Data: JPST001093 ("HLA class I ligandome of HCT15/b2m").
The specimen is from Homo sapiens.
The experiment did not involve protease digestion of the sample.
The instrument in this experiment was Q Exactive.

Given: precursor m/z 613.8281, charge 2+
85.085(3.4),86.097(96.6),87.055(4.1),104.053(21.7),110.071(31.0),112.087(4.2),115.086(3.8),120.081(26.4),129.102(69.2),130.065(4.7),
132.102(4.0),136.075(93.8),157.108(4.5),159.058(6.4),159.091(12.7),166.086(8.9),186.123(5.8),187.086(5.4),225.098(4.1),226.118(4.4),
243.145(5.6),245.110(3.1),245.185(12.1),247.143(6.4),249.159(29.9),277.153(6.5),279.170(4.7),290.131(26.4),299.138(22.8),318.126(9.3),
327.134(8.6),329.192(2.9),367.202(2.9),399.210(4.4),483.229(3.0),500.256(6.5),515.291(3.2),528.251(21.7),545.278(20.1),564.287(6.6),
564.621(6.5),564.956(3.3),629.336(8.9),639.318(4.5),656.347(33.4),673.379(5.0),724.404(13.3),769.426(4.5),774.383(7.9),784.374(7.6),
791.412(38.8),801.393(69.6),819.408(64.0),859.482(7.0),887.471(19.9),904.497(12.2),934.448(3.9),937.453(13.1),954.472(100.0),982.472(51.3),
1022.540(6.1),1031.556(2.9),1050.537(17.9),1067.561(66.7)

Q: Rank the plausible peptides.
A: RQNEKYYIL - very high

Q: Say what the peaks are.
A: y(1) (132.102); y(2) (245.185); b(3) (399.210); b(4) (528.251); b(5) (656.347); b(6) (819.408); b(7) (982.472); b(5)-NH3 (639.318); b(6)-H2O (801.393); b(7)-NH3 2+ (483.229); a(4) (500.256); a(6) (791.412); a(7) (954.472); imm L/I (86.097); imm N (87.055); imm R-NH3 (112.087); imm Y (136.075)

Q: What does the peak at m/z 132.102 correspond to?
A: At m/z 132.102: y(1), corresponding to the last residue (L), charge 1+.

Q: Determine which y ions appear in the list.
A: y1 and y2.

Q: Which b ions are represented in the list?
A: b3, b4, b5, b6 and b7.